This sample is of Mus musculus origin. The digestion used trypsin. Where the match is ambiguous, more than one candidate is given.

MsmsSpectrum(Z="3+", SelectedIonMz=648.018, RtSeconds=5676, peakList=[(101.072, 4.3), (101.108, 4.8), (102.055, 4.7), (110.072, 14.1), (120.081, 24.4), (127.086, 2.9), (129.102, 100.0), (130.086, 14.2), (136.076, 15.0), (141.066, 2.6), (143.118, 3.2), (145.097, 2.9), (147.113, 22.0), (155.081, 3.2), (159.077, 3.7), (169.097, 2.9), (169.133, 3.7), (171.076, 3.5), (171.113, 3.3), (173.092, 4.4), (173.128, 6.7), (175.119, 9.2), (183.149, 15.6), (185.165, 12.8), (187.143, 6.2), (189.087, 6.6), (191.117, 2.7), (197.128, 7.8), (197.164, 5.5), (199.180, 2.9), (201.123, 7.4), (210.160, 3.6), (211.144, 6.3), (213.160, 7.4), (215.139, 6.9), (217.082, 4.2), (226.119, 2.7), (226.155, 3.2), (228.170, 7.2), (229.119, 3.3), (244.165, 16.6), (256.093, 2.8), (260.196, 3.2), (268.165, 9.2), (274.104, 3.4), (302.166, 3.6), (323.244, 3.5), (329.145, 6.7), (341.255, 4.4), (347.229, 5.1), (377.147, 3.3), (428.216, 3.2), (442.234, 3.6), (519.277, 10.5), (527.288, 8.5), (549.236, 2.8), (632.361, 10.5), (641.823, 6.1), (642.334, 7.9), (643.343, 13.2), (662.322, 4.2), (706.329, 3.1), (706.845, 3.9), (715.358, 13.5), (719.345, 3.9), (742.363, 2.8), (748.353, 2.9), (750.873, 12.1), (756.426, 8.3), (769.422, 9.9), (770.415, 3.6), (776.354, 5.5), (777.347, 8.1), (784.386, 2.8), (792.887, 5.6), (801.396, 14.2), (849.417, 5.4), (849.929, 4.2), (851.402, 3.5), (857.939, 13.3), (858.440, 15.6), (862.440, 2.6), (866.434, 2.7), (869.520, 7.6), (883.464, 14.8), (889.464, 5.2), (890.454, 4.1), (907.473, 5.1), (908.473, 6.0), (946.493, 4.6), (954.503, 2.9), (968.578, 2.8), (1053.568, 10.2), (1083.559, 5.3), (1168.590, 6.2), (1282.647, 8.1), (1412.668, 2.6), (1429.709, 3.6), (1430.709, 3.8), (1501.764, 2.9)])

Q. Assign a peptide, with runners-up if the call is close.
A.
1. KVITAFNDGLNHLD[Carbamidomethyl]SLK, 90%

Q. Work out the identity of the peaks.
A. 129.102 y(1)-H2O | 120.081 imm. F | 147.113 y(1) | 858.440 y(15)^2+ isotope | 883.464 y(7) | 130.086 y(1)-NH3 | 801.396 y(14)^2+ | 110.072 imm. H | 715.358 y(12)^2+ | 857.939 y(15)^2+ | 185.165 int VI-CO | 750.873 y(13)^2+ | 519.277 y(4) | 632.361 y(5) | 1053.568 y(9) | 769.422 y(6) | 527.288 y(9)^2+ | 1282.647 y(11) | 642.334 p-NH3^3+ | 197.128 int IT-H2O | 213.160 int VI | 201.123 int SL | 228.170 b(2) | 215.139 int IT | 173.128 int SL-CO | 211.144 b(2)-NH3 | 187.143 int IT-CO | 1168.590 y(10) | 641.823 y(11)^2+ | 792.887 y(14)-NH3^2+ | 849.417 y(15)-NH3^2+ | 347.229 y(3) | 907.473 y(16)^2+ | 101.108 a(1) | 946.493 b(9) | 173.092 int TA | 341.255 b(3) | 706.845 y(12)-NH3^2+ | 1430.709 y(12) isotope | 1429.709 y(12) | 442.234 y(7)^2+ | 210.160 b(2)-H2O | 323.244 b(3)-H2O | 377.147 int FND | 171.113 int GL | 143.118 int GL-CO | 260.196 y(2) | 155.081 int TA-H2O | 145.097 int TA-CO | 742.363 y(13)-NH3^2+ | 866.434 y(7)-NH3 | 1412.668 y(12)-NH3